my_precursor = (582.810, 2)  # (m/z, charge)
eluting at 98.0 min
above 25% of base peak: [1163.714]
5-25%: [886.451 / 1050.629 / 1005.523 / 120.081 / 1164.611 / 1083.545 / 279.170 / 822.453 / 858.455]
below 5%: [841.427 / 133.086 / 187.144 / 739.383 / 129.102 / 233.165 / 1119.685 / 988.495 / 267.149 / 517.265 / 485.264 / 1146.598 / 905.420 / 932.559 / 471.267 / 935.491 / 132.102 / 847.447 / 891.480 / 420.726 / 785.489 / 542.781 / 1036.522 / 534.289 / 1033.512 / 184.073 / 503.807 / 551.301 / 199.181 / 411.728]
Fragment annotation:
- y1, 132.10
- y2, 279.17
- y8, 1036.52
- b6, 739.38
- b7, 886.45
- b8, 1033.51
- b8(2+), 517.27
- b7-CH4SO, 822.45
- a7, 858.46
- a8, 1005.52
- precursor, 1164.61
- Imm-F, 120.08
What it could be:
1. KTKSM(ox)FFFL (confident)
Calculated mass: 1163.6049 Da
Bonds covered: 4 of 8
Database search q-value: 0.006
From protein: Splicing factor 3B subunit 3 (SF3B3, Q15393)
Location: 294-302
Taxon: Homo sapiens
Order not fixed by the main ion series: T2-F6

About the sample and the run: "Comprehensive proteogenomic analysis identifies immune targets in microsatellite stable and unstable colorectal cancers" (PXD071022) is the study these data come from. Taxonomy: Homo sapiens. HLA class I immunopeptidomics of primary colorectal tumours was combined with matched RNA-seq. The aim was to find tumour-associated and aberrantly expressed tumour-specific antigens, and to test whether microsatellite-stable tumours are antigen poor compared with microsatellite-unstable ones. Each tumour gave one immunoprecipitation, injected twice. Experimental condition: material: primary tumor tissue (colon); clinical group: colorectal adenocarcinoma; extract: HLA class I peptides (W6/32 immunoprecipitation). No protease was used to prepare these peptides. Note that the instrument was Orbitrap Ascend.